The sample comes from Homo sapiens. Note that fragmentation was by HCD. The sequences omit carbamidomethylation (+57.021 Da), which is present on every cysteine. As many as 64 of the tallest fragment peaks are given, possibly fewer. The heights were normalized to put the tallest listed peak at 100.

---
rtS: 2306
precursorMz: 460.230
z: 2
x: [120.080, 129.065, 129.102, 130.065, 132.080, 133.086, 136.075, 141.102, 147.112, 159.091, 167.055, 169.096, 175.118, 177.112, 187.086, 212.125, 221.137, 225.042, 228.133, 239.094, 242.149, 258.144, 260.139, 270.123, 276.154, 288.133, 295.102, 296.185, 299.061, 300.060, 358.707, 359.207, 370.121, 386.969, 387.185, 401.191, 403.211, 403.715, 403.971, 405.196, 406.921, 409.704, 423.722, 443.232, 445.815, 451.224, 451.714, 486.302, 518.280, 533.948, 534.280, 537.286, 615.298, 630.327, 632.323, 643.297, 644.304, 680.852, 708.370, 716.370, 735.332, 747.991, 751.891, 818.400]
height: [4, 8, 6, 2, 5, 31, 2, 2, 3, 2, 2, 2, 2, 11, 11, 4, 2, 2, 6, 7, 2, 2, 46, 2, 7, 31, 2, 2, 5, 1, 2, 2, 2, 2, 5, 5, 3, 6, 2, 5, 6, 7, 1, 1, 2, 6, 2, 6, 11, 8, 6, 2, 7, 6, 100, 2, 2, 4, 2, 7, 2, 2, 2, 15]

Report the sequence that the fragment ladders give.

At charge 2+, a precursor m/z of 460.230 gives a neutral mass of 918.445 Da.

y ions, from the C-terminus, starting at water plus a proton (19.018):
y1 147.112: +128.094 = K
y2 276.154: +129.042 = E
y3 405.196: +129.042 = E
y4 518.280: +113.084 = L/I
y5 632.323: +114.043 = N
y6 818.400: +186.077 = W
Delta (MH+ - last y): 101.05 = T

Reading from the N-terminal end, the b series starts at a proton (1.007):
b2 288.133: +287.126 = a mass that would fit M + R, or T + W
b? 644.304: +356.171 = an open gap
(MH+ - H2O) less the final b ion: 257.14 = a mass that would fit E + K, or R + T

Match = TWNLEEK, mass (calc.) = 918.445 Da. The masses do not tell L from I, so that choice is not read from the ladders.

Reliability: 0.99
Labelled peaks:
- 129.10: y(1)-H2O
- 147.11: y(1)
- 159.09: immonium W
- 228.13: int. NL
- 258.14: y(2)-H2O
- 260.14: a(2)
- 270.12: b(2)-H2O
- 276.15: y(2)
- 288.13: b(2)
- 387.19: y(3)-H2O
- 401.19: y(6)-NH3²⁺
- 405.20: y(3)
- 409.70: y(6)²⁺
- 451.22: prec-H2O²⁺
- 451.71: prec-NH3²⁺
- 518.28: y(4)
- 615.30: y(5)-NH3
- 632.32: y(5)
- 644.30: b(5)
- 818.40: y(6)